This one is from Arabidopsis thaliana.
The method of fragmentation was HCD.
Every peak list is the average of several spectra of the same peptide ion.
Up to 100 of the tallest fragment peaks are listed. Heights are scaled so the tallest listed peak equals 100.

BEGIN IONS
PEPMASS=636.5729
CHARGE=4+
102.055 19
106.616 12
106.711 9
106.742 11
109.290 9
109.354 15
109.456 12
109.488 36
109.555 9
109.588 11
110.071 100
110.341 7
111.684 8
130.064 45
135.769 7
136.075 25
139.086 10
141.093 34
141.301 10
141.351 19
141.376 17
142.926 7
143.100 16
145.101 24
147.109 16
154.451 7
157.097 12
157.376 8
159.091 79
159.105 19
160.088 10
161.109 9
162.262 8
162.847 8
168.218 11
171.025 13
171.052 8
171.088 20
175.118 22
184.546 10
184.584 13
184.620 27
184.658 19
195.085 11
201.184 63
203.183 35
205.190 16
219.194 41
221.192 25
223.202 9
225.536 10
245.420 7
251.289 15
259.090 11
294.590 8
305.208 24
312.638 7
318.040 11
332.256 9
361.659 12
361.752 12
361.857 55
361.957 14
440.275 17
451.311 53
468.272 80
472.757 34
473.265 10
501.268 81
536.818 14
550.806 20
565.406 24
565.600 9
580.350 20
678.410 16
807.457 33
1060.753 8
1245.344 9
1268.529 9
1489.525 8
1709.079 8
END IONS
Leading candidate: [iTRAQ8plex]-YPIEHGVVSNWDDM[Oxidation]EK[iTRAQ8plex] (prob. 0.75); alternatively [iTRAQ8plex]-YPIEHGVVSNW[Oxidation]DDMEK[iTRAQ8plex] (prob. 0.20)
Localization is not certain.
Annotation (top candidate): 451.311 -> y1 | 580.350 -> y2 | 468.272 -> b1 | 678.410 -> b3 | 807.457 -> b4 | 472.757 -> b5^2+ | 501.268 -> b6^2+ | 550.806 -> b7^2+ | 440.275 -> a1 | 102.055 -> imm(E) | 110.071 -> imm(H) | 136.075 -> imm(Y) | 159.091 -> imm(W) | 305.208 -> intact tag | 473.265 -> b5^2+ isotope